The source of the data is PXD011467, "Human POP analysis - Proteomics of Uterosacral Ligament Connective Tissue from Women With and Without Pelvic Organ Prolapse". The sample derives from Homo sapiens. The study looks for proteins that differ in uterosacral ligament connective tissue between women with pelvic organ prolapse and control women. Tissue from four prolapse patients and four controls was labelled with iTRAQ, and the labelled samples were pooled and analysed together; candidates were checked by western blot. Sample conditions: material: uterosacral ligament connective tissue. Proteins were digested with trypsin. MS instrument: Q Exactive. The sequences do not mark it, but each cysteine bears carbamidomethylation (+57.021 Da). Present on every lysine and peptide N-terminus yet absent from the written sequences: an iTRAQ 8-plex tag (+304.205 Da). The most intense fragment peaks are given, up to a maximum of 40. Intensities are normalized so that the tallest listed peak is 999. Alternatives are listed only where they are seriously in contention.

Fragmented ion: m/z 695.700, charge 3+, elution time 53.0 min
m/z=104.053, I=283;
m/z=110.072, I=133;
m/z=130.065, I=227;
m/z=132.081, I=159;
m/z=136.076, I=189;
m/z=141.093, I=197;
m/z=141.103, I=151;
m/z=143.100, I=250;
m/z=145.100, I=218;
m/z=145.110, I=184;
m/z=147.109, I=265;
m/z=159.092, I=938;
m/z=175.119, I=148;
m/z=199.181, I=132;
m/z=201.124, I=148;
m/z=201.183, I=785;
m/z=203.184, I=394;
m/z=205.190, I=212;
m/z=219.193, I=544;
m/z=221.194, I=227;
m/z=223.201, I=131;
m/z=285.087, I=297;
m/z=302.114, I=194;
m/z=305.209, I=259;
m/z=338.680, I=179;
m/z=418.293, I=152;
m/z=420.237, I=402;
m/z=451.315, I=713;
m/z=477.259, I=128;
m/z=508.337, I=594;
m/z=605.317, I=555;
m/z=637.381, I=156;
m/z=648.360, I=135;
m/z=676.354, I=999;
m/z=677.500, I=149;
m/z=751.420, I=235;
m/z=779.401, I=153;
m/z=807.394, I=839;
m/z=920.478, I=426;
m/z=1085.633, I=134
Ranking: {"DGQAMLWDLNEGK": "99%"}
Monoisotopic mass: 2084.0822 Da | Share of listed intensity explained: 56% | Bond coverage: 10 of 12 | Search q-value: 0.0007 | Protein match: Small ribosomal subunit protein RACK1 (RACK1, P63244) | Position in protein: 213-225 | Protein's organism: Homo sapiens | Precursor neutral mass: 2084.078 Da | Stretches of unproven order: W7-L9
Annotated peaks:
451.315,y1 +K
508.337,y2 +G
637.381,y3 +E
751.420,y4 +N
420.237,b1 +D
477.259,b2 +G
605.317,b3 +Q
676.354,b4 +A
807.394,b5 +M
920.478,b6 +L
648.360,a4
779.401,a5
302.114,internal-WD
104.053,Imm-M
159.092,Imm-W
305.209,whole tag